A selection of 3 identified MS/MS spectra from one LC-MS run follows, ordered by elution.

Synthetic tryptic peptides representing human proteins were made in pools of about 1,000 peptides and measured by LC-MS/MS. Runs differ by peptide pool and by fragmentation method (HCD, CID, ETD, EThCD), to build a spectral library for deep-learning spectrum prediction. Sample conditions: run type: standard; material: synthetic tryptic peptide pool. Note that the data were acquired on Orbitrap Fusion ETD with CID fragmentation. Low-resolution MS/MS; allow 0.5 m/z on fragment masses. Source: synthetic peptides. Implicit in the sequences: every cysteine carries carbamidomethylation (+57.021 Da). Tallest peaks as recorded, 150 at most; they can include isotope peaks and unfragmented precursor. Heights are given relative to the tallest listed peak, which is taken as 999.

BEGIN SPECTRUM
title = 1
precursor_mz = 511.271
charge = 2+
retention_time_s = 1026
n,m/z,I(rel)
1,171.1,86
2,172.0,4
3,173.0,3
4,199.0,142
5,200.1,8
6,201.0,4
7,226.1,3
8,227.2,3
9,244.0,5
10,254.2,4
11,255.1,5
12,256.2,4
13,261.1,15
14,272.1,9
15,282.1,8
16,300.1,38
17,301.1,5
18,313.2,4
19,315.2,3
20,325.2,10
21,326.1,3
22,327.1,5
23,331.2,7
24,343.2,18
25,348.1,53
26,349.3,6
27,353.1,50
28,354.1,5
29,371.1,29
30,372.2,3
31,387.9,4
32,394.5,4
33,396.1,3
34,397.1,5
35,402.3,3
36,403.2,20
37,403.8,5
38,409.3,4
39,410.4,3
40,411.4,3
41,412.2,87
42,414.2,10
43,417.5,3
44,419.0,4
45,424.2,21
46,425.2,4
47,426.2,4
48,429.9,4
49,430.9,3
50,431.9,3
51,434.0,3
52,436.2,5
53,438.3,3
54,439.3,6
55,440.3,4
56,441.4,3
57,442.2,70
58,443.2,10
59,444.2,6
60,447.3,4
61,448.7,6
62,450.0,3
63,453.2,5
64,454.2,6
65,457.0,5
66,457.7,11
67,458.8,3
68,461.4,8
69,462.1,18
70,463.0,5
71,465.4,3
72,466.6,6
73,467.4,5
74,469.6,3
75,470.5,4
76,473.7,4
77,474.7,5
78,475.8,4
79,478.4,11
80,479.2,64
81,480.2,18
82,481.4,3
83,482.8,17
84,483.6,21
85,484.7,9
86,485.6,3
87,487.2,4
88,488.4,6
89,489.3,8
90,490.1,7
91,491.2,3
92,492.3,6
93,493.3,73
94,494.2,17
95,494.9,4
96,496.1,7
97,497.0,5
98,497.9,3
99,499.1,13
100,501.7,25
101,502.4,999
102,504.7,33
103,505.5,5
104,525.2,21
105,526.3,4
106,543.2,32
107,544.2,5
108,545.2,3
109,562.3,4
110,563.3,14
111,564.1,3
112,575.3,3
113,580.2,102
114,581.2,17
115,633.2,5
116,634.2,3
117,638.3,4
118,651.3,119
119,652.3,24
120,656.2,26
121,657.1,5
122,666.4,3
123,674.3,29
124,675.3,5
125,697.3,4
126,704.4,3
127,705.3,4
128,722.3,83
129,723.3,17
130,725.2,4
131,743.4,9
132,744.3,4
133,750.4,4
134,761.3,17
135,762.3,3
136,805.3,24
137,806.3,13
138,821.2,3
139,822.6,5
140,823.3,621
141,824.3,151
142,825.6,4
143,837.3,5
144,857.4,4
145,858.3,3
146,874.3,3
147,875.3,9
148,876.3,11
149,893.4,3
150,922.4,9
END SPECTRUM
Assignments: 348.1 y3 +SNK, 479.2 y4 +M, 580.2 y5 +T, 651.3 y6 +A, 722.3 y7 +A, 823.3 y8 +T, 412.2 y8^2, 199.0 b2 +VV, 300.1 b3 +T, 371.1 b4 +A, 442.2 b5 +A, 543.2 b6 +T, 674.3 b7 +M, 805.3 y8-18, 353.1 b4-18, 424.2 b5-18, 525.2 b6-18, 656.2 b7-18, 171.1 a2, 502.4 p-18^2, 354.1 b4-18 iso1, 372.2 b4 iso1, 425.2 b5-18 iso1, 443.2 b5 iso1, 480.2 y4 iso1, 526.3 b6-18 iso1, 544.2 b6 iso1, 581.2 y5 iso1, 652.3 y6 iso1, 657.1 b7-18 iso1, 675.3 b7 iso1, 723.3 y7 iso1, 806.3 y8-18 iso1, 824.3 y8 iso1
Peptide call: VVTAATMSNK [0.99]
Calculated monoisotopic mass: 1020.5274 Da
Bond coverage: 6 of 9
Order not fixed by the main ion series: S8-K10

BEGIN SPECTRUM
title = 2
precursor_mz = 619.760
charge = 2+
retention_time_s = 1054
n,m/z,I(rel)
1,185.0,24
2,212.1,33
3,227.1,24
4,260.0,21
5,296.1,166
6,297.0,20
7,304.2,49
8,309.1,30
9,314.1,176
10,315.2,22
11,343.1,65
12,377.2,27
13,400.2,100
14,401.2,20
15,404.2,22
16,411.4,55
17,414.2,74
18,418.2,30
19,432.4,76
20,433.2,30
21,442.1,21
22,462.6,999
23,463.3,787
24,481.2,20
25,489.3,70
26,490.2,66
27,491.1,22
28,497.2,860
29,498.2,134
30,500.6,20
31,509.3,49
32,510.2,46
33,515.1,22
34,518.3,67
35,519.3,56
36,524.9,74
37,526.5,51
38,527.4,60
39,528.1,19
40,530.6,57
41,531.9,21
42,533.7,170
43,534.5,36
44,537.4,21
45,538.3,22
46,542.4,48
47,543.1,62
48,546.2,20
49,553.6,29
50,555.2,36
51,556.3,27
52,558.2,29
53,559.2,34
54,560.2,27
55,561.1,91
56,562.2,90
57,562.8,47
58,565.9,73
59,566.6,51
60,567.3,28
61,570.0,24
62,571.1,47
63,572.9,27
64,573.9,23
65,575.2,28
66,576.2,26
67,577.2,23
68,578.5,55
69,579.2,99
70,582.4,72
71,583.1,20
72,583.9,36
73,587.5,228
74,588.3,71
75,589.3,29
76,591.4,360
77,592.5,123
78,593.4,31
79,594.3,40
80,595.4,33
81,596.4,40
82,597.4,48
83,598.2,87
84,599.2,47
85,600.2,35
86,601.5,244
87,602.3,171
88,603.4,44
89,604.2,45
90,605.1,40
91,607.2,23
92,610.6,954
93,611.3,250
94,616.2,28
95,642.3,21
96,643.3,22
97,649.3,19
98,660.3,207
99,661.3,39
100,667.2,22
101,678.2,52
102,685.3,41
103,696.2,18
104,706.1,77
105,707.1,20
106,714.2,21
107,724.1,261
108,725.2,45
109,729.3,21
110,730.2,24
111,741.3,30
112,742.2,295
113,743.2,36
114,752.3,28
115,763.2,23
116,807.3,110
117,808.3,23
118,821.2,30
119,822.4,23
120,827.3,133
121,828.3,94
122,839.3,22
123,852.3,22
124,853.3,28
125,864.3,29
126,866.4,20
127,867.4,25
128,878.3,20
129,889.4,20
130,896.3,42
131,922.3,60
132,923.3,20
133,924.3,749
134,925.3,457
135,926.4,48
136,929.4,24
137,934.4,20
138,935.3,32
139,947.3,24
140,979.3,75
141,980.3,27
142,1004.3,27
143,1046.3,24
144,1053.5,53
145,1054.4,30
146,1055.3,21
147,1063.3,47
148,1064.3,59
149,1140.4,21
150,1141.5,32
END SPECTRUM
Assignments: 343.1 y3 +PAR, 400.2 y4 +G, 497.2 y5 +P, 660.3 y6 +Y, 807.3 y7 +M[+15.9949], 979.3 y9 +GD, 533.7 y10^2 +S, 260.0 b3 +N[+0.9840]GS, 579.2 b6 +GDM[+15.9949], 742.2 b7 +Y, 839.3 b8 +P, 896.3 b9 +G, 1064.3 b11 +PA, 643.3 y6-17, 561.1 b6-18, 724.1 b7-18, 821.2 b8-18, 878.3 b9-18, 1046.3 b11-18, 610.6 p-18^2, 401.2 y4 iso1, 498.2 y5 iso1, 661.3 y6 iso1, 743.2 b7 iso1, 808.3 y7 iso1, 980.3 y9 iso1
Peptide call: N[+0.9840]GSGDM[+15.9949]YPGPAR [0.95]
Calculated monoisotopic mass: 1237.5034 Da
Bond coverage: 8 of 11
Order not fixed by the main ion series: N1-G2, G4-D5, P10-A11

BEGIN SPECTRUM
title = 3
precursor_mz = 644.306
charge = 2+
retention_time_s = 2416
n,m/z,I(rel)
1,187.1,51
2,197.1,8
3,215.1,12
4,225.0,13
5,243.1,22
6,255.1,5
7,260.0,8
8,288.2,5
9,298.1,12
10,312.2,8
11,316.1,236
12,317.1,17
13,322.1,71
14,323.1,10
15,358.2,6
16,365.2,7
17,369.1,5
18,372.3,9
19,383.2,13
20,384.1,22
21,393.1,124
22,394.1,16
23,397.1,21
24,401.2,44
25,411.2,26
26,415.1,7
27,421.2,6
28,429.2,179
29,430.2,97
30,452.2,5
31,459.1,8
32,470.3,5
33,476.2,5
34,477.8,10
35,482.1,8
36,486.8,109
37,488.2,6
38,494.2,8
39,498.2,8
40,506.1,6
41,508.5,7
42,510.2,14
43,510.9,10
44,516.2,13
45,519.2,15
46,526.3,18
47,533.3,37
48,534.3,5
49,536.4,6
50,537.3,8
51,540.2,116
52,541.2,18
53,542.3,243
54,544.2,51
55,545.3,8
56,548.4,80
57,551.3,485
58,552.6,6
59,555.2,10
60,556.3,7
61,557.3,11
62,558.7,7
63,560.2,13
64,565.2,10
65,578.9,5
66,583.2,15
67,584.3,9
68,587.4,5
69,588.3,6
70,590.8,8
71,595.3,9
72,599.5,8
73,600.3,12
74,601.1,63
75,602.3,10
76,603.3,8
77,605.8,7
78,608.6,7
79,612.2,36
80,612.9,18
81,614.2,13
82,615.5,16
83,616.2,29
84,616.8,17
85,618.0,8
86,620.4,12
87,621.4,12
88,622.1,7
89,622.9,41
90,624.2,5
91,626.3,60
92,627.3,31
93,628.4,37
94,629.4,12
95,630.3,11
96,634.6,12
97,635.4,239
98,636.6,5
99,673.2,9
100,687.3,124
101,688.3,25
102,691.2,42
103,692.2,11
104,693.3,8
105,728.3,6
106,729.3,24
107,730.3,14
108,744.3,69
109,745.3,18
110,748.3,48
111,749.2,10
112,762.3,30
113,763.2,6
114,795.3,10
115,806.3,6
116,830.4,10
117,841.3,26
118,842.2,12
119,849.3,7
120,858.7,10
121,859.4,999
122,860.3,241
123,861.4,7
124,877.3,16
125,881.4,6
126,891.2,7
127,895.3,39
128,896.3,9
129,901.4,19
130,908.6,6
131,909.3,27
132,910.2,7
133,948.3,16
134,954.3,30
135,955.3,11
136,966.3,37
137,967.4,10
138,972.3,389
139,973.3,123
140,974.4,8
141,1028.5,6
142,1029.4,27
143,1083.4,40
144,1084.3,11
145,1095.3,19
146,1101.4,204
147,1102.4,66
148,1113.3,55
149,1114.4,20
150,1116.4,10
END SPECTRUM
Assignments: 322.1 y2 +FR, 393.1 y3 +A, 540.2 y4 +M[+15.9949], 687.3 y5 +F, 744.3 y6 +G, 859.4 y7 +N[+0.9840], 972.3 y8 +L, 486.8 y8^2, 1101.4 y9 +E, 551.3 y9^2, 187.1 b2 +SV, 316.1 b3 +E, 429.2 b4 +L, 544.2 b5 +N[+0.9840], 601.1 b6 +G, 748.3 b7 +F, 895.3 b8 +M[+15.9949], 966.3 b9 +A, 1113.3 b10 +F, 841.3 y7-18, 1083.4 y9-18, 542.3 y9-18^2, 411.2 b4-18, 401.2 a4, 635.4 p-18^2, 394.1 y3 iso1, 541.2 y4 iso1, 545.3 b5 iso1, 602.3 b6 iso1, 688.3 y5 iso1, 745.3 y6 iso1, 749.2 b7 iso1, 842.2 y7-18 iso1, 860.3 y7 iso1, 896.3 b8 iso1, 967.4 b9 iso1, 973.3 y8 iso1, 1084.3 y9-18 iso1, 1102.4 y9 iso1, 1114.4 b10 iso1
Peptide call: SVELN[+0.9840]GFM[+15.9949]AFR [0.99]
Calculated monoisotopic mass: 1286.5965 Da
Bond coverage: 9 of 10
Order not fixed by the main ion series: S1-V2